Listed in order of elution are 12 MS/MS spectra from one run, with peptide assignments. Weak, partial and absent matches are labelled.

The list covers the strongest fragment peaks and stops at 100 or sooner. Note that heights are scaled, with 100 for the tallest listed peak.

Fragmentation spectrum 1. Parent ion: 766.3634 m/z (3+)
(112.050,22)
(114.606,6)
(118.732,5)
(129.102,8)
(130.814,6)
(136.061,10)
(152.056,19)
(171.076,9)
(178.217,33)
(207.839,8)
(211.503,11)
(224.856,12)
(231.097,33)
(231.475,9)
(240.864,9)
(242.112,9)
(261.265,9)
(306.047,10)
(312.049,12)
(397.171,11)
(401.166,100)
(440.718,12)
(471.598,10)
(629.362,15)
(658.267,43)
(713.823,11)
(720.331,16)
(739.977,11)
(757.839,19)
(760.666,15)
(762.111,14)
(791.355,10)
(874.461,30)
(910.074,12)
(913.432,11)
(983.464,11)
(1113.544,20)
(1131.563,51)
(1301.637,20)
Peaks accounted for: nothing assigned
Peptide call: unassigned
Precursor neutral mass: 2296.068 Da

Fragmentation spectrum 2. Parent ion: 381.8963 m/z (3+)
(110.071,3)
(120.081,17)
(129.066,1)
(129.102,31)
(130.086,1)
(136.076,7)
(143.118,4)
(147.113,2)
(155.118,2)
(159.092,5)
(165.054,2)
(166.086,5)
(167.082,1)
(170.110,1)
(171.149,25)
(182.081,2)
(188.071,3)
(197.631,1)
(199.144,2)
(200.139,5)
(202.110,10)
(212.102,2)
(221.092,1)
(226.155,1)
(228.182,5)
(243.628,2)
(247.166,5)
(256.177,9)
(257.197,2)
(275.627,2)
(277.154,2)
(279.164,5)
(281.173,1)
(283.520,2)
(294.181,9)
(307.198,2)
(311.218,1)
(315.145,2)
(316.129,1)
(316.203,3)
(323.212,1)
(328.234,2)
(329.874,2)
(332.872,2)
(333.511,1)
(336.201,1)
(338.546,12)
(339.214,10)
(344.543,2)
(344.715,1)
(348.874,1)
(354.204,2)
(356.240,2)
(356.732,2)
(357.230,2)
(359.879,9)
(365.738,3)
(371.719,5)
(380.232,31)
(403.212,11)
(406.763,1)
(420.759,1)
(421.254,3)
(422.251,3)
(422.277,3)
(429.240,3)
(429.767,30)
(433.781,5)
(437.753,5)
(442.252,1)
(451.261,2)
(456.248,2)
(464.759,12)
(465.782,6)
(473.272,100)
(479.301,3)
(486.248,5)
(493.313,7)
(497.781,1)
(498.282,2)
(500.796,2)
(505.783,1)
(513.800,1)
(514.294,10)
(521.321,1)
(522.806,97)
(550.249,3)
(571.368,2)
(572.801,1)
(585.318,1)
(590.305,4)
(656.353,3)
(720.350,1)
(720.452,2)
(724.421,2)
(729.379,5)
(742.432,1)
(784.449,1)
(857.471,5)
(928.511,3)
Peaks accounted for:
  473.272 y7^2+
  522.806 y8^2+
  171.149 a2
  464.759 y7-NH3^2+
  514.294 y8-NH3^2+
  200.139 int AK
  729.379 y5-NH3
  159.092 imm W
  857.471 y6-NH3
  437.753 y6^2+
  590.305 y4
  429.240 y6-NH3^2+
  928.511 y7-NH3
  199.144 b2
  315.145 y2-H2O
  356.240 int AKR
  348.874 y8^3+
  316.129 y2-NH3
  513.800 y8-H2O^2+
Peptide call: VVAKRTRQW
Conf.: high, 95%
Next best: none
Explained intensity: 46% | Bond coverage: 4 of 8 | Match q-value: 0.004 | Organism: Homo sapiens | Precursor neutral mass: 1142.667 Da

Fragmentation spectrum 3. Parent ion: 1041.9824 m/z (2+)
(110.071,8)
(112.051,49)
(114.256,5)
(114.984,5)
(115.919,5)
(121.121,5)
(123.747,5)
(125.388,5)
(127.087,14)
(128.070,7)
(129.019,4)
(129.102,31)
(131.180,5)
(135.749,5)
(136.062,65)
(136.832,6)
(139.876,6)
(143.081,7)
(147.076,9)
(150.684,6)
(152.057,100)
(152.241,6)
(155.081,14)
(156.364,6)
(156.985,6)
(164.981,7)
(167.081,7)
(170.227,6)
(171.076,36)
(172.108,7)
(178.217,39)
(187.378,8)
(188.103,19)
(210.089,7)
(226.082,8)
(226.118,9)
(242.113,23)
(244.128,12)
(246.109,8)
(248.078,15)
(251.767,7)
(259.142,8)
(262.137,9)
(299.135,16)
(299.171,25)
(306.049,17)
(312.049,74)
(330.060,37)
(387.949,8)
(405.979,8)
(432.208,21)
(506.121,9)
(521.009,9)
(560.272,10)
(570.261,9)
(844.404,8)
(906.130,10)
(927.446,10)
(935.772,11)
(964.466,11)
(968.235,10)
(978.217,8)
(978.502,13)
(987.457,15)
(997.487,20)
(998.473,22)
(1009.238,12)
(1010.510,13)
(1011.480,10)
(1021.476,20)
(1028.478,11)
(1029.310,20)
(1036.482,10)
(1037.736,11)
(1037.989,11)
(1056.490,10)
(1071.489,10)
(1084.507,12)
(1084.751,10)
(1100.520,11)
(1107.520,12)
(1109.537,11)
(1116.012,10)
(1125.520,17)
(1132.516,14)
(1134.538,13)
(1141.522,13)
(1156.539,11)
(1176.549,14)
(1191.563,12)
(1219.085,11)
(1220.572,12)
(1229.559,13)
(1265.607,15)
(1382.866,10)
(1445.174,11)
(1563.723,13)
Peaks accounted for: nothing assigned
Peptide call: not identified
Precursor neutral mass: 2081.950 Da

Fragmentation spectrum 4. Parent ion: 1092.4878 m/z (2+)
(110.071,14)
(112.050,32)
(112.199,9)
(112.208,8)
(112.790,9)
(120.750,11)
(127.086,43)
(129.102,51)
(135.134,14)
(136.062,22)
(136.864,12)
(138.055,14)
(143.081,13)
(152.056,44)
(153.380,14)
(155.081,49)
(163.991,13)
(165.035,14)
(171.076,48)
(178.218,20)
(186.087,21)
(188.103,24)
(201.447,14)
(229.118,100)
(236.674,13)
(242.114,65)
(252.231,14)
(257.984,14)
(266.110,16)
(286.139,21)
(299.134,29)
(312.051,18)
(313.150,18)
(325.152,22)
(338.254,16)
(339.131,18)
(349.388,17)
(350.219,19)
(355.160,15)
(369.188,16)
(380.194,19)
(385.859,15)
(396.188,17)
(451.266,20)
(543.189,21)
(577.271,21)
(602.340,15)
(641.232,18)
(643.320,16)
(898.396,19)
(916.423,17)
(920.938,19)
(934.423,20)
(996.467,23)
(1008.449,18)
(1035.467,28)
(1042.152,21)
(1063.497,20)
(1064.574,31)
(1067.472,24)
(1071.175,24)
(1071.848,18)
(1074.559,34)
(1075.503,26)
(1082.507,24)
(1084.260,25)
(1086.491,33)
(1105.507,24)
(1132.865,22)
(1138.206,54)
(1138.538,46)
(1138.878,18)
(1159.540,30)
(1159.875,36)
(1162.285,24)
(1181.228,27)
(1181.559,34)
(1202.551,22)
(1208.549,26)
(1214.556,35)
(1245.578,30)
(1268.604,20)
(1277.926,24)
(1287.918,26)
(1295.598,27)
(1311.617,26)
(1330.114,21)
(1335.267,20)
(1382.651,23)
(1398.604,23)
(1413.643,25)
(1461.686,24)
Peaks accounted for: nothing assigned
Peptide call: no confident match
Precursor neutral mass: 2182.961 Da

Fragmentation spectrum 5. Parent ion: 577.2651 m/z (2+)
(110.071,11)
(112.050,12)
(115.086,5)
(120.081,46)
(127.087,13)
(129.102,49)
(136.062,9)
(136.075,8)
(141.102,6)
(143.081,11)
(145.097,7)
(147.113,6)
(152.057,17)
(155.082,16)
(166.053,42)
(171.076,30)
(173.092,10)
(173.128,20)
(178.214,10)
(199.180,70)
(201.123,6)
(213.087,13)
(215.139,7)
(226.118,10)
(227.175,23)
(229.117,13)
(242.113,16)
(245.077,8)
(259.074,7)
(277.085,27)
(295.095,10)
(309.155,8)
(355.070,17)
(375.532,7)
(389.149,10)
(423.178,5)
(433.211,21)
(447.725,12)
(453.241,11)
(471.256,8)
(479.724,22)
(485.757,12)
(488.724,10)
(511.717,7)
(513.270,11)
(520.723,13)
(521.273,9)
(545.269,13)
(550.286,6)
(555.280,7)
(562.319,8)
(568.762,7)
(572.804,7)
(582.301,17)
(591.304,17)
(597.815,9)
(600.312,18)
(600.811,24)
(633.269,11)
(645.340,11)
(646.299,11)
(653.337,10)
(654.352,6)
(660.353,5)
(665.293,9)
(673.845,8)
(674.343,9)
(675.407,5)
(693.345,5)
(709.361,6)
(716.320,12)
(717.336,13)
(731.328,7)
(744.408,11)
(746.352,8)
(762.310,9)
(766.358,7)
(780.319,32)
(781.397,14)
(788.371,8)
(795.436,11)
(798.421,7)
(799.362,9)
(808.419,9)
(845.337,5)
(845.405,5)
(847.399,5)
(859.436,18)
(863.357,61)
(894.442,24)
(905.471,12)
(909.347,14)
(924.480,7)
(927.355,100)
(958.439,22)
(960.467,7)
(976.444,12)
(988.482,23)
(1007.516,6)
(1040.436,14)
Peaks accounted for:
  166.053 y1
  277.085 y2-H2O
  988.482 b8
  859.436 b7
  545.269 p-CH4SO^2+
  633.269 b5
  744.408 y6-CH4SO
  295.095 y2
  808.419 y6
  521.273 y4
  746.352 b6
  568.762 p-NH3^2+
Peptide call: SEEMRLLEM[Oxidation]
Conf.: moderate, 65%
Next best: none
Precursor neutral mass: 1152.516 Da

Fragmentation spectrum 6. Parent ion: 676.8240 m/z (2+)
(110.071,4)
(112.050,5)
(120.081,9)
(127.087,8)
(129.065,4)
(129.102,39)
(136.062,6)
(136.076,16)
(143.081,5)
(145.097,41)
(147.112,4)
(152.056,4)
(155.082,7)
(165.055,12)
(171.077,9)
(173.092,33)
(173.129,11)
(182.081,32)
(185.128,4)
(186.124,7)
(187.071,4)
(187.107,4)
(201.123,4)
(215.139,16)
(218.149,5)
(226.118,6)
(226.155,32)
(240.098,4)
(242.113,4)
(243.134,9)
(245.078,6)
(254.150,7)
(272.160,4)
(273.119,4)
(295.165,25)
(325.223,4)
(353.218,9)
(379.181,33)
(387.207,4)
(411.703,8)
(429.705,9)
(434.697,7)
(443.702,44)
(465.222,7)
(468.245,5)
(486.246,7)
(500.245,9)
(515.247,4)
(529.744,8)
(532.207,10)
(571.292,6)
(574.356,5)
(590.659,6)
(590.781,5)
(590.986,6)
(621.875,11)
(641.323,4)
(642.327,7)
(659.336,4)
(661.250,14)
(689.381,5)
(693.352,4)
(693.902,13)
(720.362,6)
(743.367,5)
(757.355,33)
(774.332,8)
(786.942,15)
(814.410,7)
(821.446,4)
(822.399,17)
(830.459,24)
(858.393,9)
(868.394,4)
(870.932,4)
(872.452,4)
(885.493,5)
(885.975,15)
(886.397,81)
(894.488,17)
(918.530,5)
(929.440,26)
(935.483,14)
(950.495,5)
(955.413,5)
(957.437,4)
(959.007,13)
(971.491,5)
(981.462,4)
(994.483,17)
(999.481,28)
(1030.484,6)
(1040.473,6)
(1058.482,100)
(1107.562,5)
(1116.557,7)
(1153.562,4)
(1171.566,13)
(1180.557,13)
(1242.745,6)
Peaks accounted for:
  1058.482 b10
  145.097 a2
  173.092 b2
  182.081 y1
  929.440 b9
  295.165 y2
  994.483 b10-CH4SO
  136.076 imm Y
  661.250 int PTM[Oxidation]ADE
  1180.557 y10
  1171.566 b11
  532.207 int PTM[Oxidation]AD
  529.744 b10^2+
  642.327 int PKPTM[Oxidation]A
  814.410 b8
  1116.557 y10-CH4SO
  155.082 b2-H2O
  465.222 b9^2+
  1030.484 a10
  1040.473 b10-H2O
  571.292 int PKPTM[Oxidation]
  590.781 y10^2+
  1107.562 b11-CH4SO
  955.413 y8
  1153.562 b11-H2O
Peptide call: TAPKPTM[Oxidation]ADELY
Conf.: high, 95%
Next best: none
Explained intensity: 35% | Bond coverage: 6 of 11 | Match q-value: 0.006 | Organism: Homo sapiens | Precursor neutral mass: 1351.633 Da

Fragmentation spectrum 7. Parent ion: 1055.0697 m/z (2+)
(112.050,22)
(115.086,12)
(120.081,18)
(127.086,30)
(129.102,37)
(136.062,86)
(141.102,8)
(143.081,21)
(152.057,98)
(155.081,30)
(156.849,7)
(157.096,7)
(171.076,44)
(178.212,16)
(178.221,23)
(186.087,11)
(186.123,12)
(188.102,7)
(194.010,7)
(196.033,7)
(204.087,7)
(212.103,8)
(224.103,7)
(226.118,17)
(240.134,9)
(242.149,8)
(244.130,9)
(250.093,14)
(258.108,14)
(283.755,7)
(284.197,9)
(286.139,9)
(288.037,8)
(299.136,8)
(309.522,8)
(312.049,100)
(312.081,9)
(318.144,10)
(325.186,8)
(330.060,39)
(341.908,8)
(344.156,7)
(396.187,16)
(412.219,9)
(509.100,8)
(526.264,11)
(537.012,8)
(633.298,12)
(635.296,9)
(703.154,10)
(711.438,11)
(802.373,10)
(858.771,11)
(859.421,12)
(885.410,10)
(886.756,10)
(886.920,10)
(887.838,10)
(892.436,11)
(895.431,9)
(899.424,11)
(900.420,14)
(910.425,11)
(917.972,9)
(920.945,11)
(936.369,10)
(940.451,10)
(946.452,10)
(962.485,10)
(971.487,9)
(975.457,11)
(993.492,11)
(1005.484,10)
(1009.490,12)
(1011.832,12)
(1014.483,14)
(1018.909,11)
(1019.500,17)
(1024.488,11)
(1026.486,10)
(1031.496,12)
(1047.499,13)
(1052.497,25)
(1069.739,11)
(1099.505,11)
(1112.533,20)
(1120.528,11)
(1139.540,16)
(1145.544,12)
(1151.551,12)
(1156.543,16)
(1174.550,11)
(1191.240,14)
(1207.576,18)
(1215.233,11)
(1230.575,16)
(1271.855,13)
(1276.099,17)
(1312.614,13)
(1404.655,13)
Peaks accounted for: nothing assigned
Peptide call: unknown
Precursor neutral mass: 2108.125 Da

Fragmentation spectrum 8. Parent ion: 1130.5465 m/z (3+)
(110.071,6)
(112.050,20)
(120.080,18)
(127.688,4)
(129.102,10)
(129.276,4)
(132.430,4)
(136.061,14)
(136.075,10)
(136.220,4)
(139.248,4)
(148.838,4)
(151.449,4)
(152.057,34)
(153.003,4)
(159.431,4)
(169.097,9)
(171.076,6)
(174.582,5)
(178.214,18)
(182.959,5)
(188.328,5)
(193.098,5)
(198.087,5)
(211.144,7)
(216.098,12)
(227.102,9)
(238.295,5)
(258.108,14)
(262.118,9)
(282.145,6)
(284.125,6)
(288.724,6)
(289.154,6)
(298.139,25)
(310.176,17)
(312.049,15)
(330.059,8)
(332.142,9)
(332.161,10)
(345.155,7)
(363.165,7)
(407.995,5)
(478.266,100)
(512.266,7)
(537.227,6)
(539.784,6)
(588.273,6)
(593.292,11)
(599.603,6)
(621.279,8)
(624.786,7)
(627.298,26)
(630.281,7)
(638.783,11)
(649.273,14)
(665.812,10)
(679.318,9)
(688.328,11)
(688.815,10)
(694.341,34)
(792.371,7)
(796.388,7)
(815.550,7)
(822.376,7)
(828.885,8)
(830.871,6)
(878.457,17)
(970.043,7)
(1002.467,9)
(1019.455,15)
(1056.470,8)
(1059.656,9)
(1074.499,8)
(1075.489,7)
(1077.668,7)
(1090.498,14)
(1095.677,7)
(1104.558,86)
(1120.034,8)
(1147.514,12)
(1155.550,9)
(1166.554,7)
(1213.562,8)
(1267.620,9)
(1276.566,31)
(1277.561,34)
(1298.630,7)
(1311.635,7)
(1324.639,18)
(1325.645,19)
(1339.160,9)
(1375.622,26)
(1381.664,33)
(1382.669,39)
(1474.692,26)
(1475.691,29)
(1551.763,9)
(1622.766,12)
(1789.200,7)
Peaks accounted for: nothing assigned
Peptide call: unassigned
Precursor neutral mass: 3388.618 Da

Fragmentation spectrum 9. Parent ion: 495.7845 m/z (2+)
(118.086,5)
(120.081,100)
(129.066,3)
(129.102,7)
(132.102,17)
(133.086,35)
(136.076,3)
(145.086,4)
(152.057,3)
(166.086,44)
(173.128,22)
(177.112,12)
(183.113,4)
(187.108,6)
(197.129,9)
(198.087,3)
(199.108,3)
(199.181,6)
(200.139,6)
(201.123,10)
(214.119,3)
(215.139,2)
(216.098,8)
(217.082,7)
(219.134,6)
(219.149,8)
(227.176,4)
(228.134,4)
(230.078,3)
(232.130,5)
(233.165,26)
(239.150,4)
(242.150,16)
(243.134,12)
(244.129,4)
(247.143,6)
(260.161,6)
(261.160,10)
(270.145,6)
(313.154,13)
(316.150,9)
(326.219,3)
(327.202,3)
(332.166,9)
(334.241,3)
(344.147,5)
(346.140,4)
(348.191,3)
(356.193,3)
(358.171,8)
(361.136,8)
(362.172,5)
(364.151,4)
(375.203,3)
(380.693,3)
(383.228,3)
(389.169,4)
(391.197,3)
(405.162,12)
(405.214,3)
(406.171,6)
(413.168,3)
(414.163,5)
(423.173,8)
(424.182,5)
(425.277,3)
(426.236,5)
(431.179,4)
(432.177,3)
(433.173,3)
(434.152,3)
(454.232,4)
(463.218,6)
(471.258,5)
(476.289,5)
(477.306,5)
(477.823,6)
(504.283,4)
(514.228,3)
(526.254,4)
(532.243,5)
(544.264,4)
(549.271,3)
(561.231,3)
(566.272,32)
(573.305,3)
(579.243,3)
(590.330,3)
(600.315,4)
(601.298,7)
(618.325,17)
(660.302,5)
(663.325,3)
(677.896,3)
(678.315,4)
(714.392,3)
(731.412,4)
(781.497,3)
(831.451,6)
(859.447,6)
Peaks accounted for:
  120.081 imm F
  233.165 a2
  132.102 y1
  618.325 b6
  242.150 y2-H2O
  243.134 y2-NH3
  261.160 b2
  358.171 int SGVN
  601.298 b6-NH3
  260.161 y2
  476.289 a5
  600.315 b6-H2O
  731.412 b7
  244.129 int SGV
  504.283 b5
  348.191 b3
  590.330 a6
  327.202 int VNI
  356.193 int NIQ
  405.214 b4
Peptide call: FLSGVNIQI
Conf.: very high, 98%
Next best: none
Explained intensity: 33% | Bond coverage: 7 of 8 | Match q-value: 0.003 | Organism: Homo sapiens | Precursor neutral mass: 989.554 Da

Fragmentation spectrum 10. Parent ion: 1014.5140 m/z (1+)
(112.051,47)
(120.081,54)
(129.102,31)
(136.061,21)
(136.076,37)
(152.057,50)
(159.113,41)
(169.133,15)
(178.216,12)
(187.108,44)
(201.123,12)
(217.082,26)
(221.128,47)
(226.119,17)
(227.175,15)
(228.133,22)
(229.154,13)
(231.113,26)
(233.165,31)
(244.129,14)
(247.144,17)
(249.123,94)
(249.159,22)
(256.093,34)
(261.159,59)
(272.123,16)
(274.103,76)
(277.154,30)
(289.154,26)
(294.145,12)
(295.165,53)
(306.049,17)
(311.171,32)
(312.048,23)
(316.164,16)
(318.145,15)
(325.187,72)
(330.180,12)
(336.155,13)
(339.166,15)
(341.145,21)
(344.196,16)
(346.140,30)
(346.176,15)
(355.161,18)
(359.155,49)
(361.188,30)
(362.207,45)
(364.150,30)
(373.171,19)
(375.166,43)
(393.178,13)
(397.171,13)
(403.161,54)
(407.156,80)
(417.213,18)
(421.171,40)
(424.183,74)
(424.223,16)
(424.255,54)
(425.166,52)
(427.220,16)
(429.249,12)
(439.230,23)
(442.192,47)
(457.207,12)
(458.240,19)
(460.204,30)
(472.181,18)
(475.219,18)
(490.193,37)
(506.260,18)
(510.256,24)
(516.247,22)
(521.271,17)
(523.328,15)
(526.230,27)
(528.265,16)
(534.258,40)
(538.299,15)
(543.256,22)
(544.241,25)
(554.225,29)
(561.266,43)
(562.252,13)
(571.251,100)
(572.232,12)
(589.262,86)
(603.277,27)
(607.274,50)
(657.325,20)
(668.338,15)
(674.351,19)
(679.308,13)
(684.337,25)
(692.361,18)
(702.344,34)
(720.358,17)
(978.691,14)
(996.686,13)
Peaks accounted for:
  589.262 b6-H2O
  120.081 imm F
  295.165 y2
  607.274 b6
  359.155 b4
  442.192 b5-H2O
  187.108 b2
  159.113 a2
  136.076 imm Y
  702.344 b7-H2O
  277.154 y2-H2O
  460.204 b5
  341.145 b4-H2O
  692.361 a7
  720.358 b7
  244.129 b3
Peptide call: SVGDTFLYL
Conf.: high, 90%
Next best: none
Explained intensity: 21% | Bond coverage: 6 of 8 | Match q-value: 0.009 | Organism: Homo sapiens | Precursor neutral mass: 1013.507 Da

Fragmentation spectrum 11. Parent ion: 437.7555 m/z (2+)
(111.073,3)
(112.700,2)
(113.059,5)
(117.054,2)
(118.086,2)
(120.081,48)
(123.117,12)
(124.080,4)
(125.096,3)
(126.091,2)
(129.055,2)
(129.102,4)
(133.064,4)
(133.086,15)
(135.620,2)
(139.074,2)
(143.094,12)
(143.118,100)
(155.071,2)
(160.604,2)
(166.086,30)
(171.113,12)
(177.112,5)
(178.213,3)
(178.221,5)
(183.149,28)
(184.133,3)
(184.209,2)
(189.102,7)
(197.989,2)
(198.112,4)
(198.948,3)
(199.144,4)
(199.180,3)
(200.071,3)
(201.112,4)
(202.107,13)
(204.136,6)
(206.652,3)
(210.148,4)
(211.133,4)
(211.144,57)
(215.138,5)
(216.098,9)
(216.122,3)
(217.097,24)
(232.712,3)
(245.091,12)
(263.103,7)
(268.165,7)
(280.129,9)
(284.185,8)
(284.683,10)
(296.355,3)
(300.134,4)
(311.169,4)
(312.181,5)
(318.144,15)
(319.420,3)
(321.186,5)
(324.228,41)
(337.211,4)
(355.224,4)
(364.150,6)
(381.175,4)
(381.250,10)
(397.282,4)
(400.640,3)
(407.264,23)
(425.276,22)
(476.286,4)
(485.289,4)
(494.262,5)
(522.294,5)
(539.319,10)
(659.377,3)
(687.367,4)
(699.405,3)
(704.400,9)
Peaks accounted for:
  143.118 a2
  120.081 imm F
  324.228 int IPL
  166.086 y1
  425.276 int PLLT
  171.113 b2
  381.250 b4
  539.319 int PLLTN
  280.129 y2
  704.400 y6
  263.103 y2-NH3
  268.165 b3
  364.150 y3-NH3
  494.262 y4
  381.175 y3
  687.367 y6-NH3
Peptide call: GIPLLTNF
Conf.: high, 95%
Next best: none
Explained intensity: 44% | Bond coverage: 6 of 7 | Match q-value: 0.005 | Organism: Homo sapiens | Precursor neutral mass: 873.496 Da

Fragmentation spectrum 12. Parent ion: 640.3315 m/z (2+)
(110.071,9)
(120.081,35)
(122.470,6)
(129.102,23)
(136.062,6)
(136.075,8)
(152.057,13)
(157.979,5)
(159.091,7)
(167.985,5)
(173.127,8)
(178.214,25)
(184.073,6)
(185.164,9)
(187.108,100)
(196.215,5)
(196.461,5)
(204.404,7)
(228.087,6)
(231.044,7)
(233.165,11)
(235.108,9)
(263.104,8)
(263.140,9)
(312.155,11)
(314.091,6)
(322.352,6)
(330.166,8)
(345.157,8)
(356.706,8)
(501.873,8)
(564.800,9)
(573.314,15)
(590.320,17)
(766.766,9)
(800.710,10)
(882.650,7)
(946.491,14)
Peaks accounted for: nothing assigned
Peptide call: no reliable match
Precursor neutral mass: 1278.648 Da

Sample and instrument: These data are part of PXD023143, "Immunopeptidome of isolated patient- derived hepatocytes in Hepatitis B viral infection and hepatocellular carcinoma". The sample was prepared from Homo sapiens. The study maps HLA class I peptides presented by primary hepatocytes isolated from liver tissue of patients with HBV infection and/or hepatocellular carcinoma, to find HBV-derived and tumour-associated antigen peptides for immunotherapy. Hepatocytes from tumour-free and tumour tissues were isolated without perfusion, HLA-I complexes were immunoprecipitated, and the eluted peptides were identified by LC-MS/MS. Recorded for this sample: extract: HLA-I bound peptides (immunoprecipitation). Measurement was carried out with no protease digestion. Data were collected with HCD fragmentation on Orbitrap Fusion Lumos.